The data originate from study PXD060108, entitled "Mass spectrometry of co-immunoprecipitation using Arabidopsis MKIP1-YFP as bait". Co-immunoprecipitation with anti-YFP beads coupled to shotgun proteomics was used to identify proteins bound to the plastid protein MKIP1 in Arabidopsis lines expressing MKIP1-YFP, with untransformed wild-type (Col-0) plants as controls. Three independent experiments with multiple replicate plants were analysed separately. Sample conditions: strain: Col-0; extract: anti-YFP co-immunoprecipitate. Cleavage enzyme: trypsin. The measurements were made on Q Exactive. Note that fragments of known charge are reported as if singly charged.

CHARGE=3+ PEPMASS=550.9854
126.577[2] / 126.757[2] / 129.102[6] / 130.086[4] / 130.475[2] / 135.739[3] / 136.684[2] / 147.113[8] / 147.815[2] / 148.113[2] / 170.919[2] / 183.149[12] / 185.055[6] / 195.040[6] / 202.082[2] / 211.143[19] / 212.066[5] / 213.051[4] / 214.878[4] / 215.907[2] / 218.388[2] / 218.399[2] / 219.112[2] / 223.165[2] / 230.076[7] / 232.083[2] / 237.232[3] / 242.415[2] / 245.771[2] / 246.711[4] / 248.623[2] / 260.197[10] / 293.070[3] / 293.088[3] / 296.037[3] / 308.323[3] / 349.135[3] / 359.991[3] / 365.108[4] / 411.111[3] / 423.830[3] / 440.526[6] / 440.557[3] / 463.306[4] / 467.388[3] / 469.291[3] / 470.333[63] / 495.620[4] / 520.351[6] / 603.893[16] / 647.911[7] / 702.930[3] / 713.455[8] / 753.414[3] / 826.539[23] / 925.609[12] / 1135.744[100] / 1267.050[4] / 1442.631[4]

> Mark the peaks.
{"y1 +K": 147.113, "y2 +I": 260.197, "y4 +PI": 470.333, "y6 +KD": 713.455, "y7 +I": 826.539, "y8 +V": 925.609, "y8²⁺": 463.306, "y10 +PL": 1135.744, "y11²⁺ +A": 603.893, "b2 +DN": 230.076, "y1-H2O": 129.102, "y1-NH3": 130.086, "y13-NH3²⁺": 702.930, "b2-H2O": 212.066, "b2-NH3": 213.051, "a2": 202.082, "int PL-CO": 183.149, "int PL": 211.143}

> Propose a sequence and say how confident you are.
DNQSAPLVIKDPIIK (high, 99%)

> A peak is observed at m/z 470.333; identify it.
The ion observed at m/z 470.333 is y4. It represents the last 4 residues (PIIK), charge 1+.

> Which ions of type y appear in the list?
y1, y2, y4, y6, y7, y8, y10 and y11.

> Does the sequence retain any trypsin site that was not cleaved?
missed=1; after K10.